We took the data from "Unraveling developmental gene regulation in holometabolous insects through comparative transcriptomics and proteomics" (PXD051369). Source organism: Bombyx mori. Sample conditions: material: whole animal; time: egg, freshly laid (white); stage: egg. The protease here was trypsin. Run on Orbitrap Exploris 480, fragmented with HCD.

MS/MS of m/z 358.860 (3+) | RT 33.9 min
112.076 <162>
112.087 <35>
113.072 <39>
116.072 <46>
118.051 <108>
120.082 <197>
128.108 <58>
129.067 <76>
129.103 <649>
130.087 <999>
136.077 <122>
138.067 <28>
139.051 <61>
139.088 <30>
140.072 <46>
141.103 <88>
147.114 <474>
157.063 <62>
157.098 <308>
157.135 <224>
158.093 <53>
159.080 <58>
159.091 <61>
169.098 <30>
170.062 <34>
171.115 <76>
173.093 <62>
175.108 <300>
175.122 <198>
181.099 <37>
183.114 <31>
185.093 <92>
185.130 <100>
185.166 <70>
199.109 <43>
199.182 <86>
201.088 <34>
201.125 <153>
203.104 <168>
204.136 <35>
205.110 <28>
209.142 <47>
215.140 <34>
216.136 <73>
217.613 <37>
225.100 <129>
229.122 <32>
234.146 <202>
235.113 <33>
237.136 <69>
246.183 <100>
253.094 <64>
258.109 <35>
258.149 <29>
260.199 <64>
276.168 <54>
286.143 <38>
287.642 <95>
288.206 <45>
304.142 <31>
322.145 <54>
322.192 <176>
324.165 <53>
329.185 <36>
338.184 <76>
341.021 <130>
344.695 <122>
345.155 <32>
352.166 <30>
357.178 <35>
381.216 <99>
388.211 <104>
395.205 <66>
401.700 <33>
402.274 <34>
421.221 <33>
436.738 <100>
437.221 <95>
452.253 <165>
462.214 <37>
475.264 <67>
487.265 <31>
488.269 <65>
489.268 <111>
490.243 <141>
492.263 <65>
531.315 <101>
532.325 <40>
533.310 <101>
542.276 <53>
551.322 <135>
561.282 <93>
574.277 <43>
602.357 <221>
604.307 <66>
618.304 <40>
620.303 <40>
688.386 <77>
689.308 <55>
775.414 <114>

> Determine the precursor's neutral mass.
1073.558 Da, i.e. (m/z − 1.00728) × 3.

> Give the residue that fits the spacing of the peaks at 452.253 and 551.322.
The separation is 99.069, consistent with valine (V) at residue mass 99.068.

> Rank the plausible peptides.
TTPSHVAFSK, probability 99%

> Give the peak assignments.
y1-NH3 130.087, y1-H2O 129.103, y1 147.114, a2 175.108, y2 234.146, F immonium 120.082, b2 203.104, y4 452.253, y5 551.322, y6(2+) 344.695, y7 775.414, y7(2+) 388.211, y5-H2O 533.310, y8(2+) 436.738, y3 381.216, b2-H2O 185.093, y6 688.386, y2-H2O 216.136, int(SHVA) 395.205, int(PSHVA) 492.263, y5(2+) 276.168, int(TPS) 286.143, b8(2+) 421.221, y9(2+) 487.265